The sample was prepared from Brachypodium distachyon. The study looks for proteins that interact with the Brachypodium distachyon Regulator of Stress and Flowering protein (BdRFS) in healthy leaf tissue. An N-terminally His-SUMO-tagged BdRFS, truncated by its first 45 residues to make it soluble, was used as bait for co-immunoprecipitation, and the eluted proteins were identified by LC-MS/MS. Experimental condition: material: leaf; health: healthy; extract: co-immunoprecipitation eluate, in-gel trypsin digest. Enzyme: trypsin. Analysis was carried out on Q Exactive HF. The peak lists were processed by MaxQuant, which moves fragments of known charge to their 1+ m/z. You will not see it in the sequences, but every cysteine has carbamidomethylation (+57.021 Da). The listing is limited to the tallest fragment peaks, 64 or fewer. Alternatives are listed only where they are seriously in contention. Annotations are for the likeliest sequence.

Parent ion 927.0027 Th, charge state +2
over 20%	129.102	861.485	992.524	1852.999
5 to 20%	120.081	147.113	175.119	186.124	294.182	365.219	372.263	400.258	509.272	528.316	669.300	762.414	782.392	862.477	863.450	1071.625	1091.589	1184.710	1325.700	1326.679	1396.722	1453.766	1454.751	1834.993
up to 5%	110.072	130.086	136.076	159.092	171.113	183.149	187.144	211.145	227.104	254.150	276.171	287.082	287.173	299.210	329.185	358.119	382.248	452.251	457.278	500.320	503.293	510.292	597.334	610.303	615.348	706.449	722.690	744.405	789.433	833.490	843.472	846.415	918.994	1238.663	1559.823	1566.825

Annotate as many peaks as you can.
120.081 is Imm-F, 129.102 is y1-H2O, 130.086 is y1-NH3, 147.113 is y1, 171.113 is internal IG, 183.149 is internal PI-CO, 186.124 is b2, 211.145 is internal PI, 276.171 is y2-H2O, 287.173 is b3, 294.182 is y2, 329.185 is internal GTIG, 365.219 is y3, 372.263 is a4, 382.248 is b4-H2O, 400.258 is b4, 452.251 is y4, 457.278 is b5, 500.320 is a6, 509.272 is y5, 528.316 is b6, 597.334 is b7-H2O, 615.348 is b7, 669.300 is y6, 744.405 is b8-H2O, 762.414 is b8, 782.392 is y7, 833.490 is a9, 843.472 is b9-H2O, 861.485 is b9, 992.524 is y9, 1071.625 is b11, 1091.589 is y10, 1184.710 is b12, 1238.663 is y11, 1325.700 is y12, 1396.722 is y13, 1453.766 is y14, 1559.823 is b16, 1566.825 is y15, 1852.999 is parent

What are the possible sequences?
KGTIGASFVPILCGSAFK
Match probability: 99%
Also possible: -